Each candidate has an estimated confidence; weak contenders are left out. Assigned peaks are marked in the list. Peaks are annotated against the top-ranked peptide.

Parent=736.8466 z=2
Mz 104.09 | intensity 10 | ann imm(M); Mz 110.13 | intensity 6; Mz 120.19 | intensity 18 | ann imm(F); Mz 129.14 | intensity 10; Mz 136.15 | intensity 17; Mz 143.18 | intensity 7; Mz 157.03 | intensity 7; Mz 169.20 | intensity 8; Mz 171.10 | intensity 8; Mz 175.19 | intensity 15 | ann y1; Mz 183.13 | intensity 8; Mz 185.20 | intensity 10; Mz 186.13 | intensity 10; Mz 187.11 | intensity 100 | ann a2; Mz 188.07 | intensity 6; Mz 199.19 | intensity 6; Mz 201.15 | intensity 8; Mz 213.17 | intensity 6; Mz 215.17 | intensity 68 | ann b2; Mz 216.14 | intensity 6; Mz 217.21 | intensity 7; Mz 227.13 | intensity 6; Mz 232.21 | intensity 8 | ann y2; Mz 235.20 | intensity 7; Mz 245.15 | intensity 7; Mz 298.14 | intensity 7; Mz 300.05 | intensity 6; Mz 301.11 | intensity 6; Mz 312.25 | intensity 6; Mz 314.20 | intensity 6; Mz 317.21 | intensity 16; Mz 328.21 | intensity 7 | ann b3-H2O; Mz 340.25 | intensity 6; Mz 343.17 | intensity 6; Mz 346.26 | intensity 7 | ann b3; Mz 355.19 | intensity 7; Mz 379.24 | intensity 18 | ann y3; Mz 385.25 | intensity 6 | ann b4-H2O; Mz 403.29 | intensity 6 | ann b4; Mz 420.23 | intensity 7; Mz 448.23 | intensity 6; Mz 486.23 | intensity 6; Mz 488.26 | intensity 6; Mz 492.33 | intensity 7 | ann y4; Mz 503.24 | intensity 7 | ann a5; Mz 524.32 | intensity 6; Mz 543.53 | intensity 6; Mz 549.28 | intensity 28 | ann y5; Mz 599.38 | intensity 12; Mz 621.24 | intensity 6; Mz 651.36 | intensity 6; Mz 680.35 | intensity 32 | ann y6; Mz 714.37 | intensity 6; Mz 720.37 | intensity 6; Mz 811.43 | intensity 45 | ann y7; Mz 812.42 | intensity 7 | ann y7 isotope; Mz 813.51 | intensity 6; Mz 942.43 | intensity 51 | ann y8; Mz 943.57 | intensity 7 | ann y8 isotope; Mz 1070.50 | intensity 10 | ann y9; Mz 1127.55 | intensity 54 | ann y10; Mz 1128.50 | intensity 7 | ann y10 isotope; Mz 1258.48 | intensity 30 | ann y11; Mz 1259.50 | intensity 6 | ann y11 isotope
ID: TLMGQMMMGIFGR (0.99)
Precursor error: -1.5 ppm
Protein match: Uncharacterized protein (SPN3US_0022, G5DEB5)
Neutral mass: 1471.679 Da

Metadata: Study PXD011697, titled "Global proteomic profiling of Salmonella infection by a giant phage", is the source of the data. This sample is of Salmonella phage SPN3US origin. Sample conditions: material: cells; medium: M9CA medium with glucose. Protein cleavage by trypsin. The peptides were measured on Orbitrap Fusion Lumos. MS2 resolution: low (0.5 m/z tolerance).